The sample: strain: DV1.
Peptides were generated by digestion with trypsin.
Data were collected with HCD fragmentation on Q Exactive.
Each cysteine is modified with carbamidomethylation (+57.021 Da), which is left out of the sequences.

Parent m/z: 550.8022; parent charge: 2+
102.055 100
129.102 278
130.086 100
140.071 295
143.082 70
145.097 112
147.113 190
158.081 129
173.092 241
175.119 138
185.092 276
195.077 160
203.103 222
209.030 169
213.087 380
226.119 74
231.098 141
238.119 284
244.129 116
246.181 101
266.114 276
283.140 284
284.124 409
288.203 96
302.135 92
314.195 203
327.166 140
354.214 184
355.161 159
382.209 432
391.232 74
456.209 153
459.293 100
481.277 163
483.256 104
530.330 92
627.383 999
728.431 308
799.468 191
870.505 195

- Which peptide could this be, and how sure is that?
  ETAATPANVVK, probability 0.99

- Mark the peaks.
  147.11 y1, 246.18 y2, 459.29 y4, 530.33 y5, 627.38 y6, 314.20 y6^2, 728.43 y7, 799.47 y8, 870.51 y9, 231.10 b2, 302.14 b3, 129.10 y1-H2O, 130.09 y1-NH3, 391.23 y8-H2O^2, 213.09 b2-H2O, 284.12 b3-H2O, 355.16 b4-H2O, 456.21 b5-H2O, 102.06 a1, 203.10 a2, 143.08 int AA, 145.10 int TA-CO, 173.09 int TA, 226.12 int TAA-H2O, 244.13 int TAA, 283.14 int PAN, 382.21 int PANV, 481.28 int PANVV

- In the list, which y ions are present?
  y1, y2, y4, y5, y6, y7, y8 and y9.

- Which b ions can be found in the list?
  b2 and b3.

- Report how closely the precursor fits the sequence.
  Compared with the calculated m/z (550.8009), the error amounts to +2.3 ppm.

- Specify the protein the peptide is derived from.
  Secreted protein (A0A1I8IFH2), residues 89 to 99; it is shared, with other genes numbering 3.